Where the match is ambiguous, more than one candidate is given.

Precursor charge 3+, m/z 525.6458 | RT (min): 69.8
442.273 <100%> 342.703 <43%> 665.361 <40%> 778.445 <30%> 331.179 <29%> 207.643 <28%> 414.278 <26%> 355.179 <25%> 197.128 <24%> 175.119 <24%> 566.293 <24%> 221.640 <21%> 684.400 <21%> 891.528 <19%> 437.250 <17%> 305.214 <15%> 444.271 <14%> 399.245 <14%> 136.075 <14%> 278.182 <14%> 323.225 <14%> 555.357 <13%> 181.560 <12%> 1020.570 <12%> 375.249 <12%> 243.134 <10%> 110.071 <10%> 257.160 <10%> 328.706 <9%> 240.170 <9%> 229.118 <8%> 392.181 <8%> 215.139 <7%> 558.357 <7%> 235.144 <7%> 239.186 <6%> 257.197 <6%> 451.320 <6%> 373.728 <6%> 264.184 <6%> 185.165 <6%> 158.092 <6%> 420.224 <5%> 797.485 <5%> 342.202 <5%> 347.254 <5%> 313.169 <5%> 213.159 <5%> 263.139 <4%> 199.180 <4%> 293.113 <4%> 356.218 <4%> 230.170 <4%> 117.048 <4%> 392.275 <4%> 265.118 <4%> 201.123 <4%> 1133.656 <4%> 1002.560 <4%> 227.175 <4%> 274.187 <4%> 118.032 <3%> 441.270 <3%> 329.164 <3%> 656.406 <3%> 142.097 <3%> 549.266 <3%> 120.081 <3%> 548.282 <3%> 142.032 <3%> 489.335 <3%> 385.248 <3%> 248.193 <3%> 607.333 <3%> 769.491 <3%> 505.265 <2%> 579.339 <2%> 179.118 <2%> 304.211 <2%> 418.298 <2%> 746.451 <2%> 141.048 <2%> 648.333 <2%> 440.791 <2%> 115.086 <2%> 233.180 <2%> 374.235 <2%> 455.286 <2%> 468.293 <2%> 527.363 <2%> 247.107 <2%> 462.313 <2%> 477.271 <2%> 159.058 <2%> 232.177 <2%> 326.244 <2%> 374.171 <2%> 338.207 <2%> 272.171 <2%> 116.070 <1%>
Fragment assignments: 175.119 y1 +R; 274.187 y2 +V; 437.250 y3 +Y; 566.293 y4 +E; 665.361 y5 +V; 778.445 y6 +L; 891.528 y7 +L; 1020.570 y8 +E; 1133.656 y9 +L; 442.273 b1 +[TMTpro]-H; 221.640 b1++; 555.357 b2 +L; 278.182 b2++; 684.400 b3 +E; 342.703 b3++; 797.485 b4 +L; 399.245 b4++; 158.092 y1-NH3; 257.160 y2-NH3; 420.224 y3-NH3; 548.282 y4-H2O; 549.266 y4-NH3; 648.333 y5-NH3; 1002.560 y8-H2O; 414.278 a1; 527.363 a2; 656.406 a3; 769.491 a4; 185.165 int LV-CO; 199.180 int LL-CO; 201.123 int VE-CO; 213.159 int LV; 215.139 int LE-CO; 227.175 int LL; 229.118 int VE; 235.144 int YV-CO; 243.134 int LE; 263.139 int YV; 265.118 int EY-CO; 293.113 int EY; 326.244 int LLV; 338.207 int LEL-H2O; 342.202 int LVE; 356.218 int LEL; 374.171 int VEY-H2O; 392.181 int VEY; 455.286 int ELLV; 505.265 int LVEY; 110.071 immonium H; 136.075 immonium Y; 305.214 intact tag
Peptide: [TMTpro]-HLELLVEYVR
Match probability: 99%
Molecular formula: C67[13C]7H120N16[15N]2O19 | Theoretical neutral mass: 1573.9153 Da | Mass error: +0.2 ppm | Cleavages seen: 9 of 9 | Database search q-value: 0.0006 | From protein: Ubiquinol-cytochrome c reductase complex assembly factor 1 (UQCC1, Q9NVA1) | Residues: 244-253 | Measured neutral mass: 1573.916 Da

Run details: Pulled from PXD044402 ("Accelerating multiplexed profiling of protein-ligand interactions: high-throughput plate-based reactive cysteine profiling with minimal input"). The sample originates from Homo sapiens. Experimental condition: strain: HEK293T; material: cell lysate; extract: DBIA-labelled cysteine peptides, streptavidin enrichment. The sample was digested using trypsin. Instrument: Orbitrap Eclipse; fragmentation: HCD.